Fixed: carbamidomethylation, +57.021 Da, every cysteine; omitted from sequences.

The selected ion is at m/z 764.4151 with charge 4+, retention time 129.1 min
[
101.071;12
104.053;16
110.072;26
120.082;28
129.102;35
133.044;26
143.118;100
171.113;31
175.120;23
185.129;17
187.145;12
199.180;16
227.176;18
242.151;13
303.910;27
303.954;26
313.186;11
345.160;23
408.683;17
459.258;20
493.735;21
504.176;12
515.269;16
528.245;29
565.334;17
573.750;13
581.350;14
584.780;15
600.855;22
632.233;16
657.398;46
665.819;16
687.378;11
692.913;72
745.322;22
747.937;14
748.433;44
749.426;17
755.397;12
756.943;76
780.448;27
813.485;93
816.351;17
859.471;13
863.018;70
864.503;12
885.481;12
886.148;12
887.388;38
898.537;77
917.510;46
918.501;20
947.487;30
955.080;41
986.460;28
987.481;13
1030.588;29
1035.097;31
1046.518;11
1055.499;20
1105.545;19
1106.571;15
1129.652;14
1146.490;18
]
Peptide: MNEEQIAAVCLAVLQALAVLHAQGVIHR [0.99]
PTMs: only the fixed ones
Elemental formula: C133H224N40O38S2
Theoretical neutral mass: 3053.6267 Da
Error: +1.5 ppm
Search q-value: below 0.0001
Protein: Serine/threonine-protein kinase PAK 4 (Pak4, Q8BTW9)
Location: 414-441
Organism: Mus musculus
Observed mass: 3053.631 Da
Matched peaks:
[
101.071;12 (imm. Q)
104.053;16 (imm. M)
110.072;26 (imm. H)
120.082;28 (?)
129.102;35 (?)
133.044;26 (imm. C(cam))
143.118;100 (int AV-CO)
171.113;31 (int AV)
175.120;23 (y1)
185.129;17 (int IA)
187.145;12 (?)
199.180;16 (?)
227.176;18 (?)
242.151;13 (int QI)
303.910;27 (?)
303.954;26 (?)
313.186;11 (int QIA)
345.160;23 (int CLA)
408.683;17 (?)
459.258;20 (y8^2)
493.735;21 (?)
504.176;12 (b4)
515.269;16 (?)
528.245;29 (?)
565.334;17 (y10^2)
573.750;13 (?)
581.350;14 (y5)
584.780;15 (?)
600.855;22 (y11^2)
632.233;16 (b5)
657.398;46 (y12^2)
665.819;16 (?)
687.378;11 (?)
692.913;72 (y13^2)
745.322;22 (b6)
747.937;14 (?)
748.433;44 (y14-NH3^2)
749.426;17 (?)
755.397;12 (?)
756.943;76 (y14^2)
780.448;27 (y7)
813.485;93 (y15^2)
816.351;17 (b7)
859.471;13 (?)
863.018;70 (y16^2)
864.503;12 (?)
885.481;12 (?)
886.148;12 (?)
887.388;38 (b8)
898.537;77 (y17^2)
917.510;46 (y8)
918.501;20 (?)
947.487;30 (?)
955.080;41 (y18^2)
986.460;28 (b9)
987.481;13 (?)
1030.588;29 (y9)
1035.097;31 (y19^2)
1046.518;11 (?)
1055.499;20 (?)
1105.545;19 (?)
1106.571;15 (?)
1129.652;14 (y10)
1146.490;18 (b10)
]

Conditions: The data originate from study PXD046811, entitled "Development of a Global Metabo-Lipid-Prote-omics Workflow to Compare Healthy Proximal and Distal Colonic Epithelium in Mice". The origin of the sample is Mus musculus. Digestion enzyme: trypsin. The instrument in this experiment was Q Exactive HF-X; ions were fragmented by HCD.